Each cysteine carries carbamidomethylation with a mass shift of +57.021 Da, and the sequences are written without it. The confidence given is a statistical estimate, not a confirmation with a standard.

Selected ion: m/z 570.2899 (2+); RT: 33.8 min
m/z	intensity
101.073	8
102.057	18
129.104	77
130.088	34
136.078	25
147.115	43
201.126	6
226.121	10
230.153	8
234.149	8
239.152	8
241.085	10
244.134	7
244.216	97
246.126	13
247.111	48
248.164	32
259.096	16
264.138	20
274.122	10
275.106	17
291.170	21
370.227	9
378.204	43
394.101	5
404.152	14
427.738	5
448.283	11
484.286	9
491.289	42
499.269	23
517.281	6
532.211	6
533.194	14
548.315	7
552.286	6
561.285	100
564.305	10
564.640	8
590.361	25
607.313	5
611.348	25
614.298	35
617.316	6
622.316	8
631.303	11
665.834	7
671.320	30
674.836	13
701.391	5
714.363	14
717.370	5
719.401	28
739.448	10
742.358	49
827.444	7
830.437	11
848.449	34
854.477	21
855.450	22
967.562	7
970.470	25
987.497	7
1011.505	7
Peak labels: a1 101.073; imm. E 102.057; y1-H2O 129.104; y1-NH3 130.088; imm. Y 136.078; y1 147.115; internal LS 201.126; y2 234.149; internal EE-H2O 241.085; internal EE 259.096; a2 264.138; b2-H2O 274.122; b2-NH3 275.106; y3 291.170; y4 378.204; b3-NH3 404.152; y5 491.289; b4-H2O 532.211; b4-NH3 533.194; p-H2O^2 561.285; y6 590.361; y7-H2O 701.391; y7 719.401; y8-H2O 830.437; y8 848.449; y9 1011.505
ID: QYEEVLSGSK
Estimated probability: 0.99
Not ruled out: none found
PTMs: none; Chemical formula: C49H78N12O19; Theoretical neutral mass: 1138.5506 Da; Error: +12.8 ppm; Explained intensity: 51%; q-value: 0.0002; Precursor neutral mass: 1138.565 Da

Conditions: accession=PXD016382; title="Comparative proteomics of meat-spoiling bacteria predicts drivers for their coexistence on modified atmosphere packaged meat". Sample details: material: bacterial cells; medium: meat simulation medium; time: exponential growth phase. The enzyme used for digestion was trypsin. Fragment spectra were generated by HCD and measured on Q Exactive HF-X.